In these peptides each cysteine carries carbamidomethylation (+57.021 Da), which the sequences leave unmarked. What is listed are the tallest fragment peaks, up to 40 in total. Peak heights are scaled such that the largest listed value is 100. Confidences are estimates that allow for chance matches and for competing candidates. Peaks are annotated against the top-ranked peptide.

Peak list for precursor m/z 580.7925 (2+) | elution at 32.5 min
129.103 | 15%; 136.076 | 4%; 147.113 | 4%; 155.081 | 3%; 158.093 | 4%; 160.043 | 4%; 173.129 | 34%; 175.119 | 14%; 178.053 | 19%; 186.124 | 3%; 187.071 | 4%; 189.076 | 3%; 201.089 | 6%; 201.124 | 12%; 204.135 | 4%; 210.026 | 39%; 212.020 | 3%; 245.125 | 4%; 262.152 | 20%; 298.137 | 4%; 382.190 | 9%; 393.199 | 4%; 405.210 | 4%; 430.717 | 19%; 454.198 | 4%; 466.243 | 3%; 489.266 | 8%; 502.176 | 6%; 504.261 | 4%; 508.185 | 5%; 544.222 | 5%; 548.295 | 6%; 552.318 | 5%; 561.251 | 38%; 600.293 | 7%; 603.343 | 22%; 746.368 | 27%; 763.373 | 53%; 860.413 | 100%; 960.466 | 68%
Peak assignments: 129.103 -> y1-18, 147.113 -> y1, 173.129 -> a2, 201.124 -> b2, 489.266 -> y4, 502.176 -> int(DEQE), 600.293 -> y5-17, 746.368 -> y6, 960.466 -> y8
Peptide: SLVDEQENVK
Est. probability: 90%
Other contenders: none close
Mods: none | Molecular formula: C48H81N13O20 | Order taken from the database: S1-L2, V3-D4, E5-Q6, E7-V9

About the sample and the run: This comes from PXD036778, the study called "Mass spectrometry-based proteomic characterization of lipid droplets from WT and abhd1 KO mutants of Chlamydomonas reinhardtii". Taxon: Chlamydomonas reinhardtii. Conditions of this sample: material: isolated lipid droplets; treatment: nitrogen starvation; genotype: abhd1-1 knockout. The sample was digested using trypsin. The instrument in this experiment was Q Exactive HF.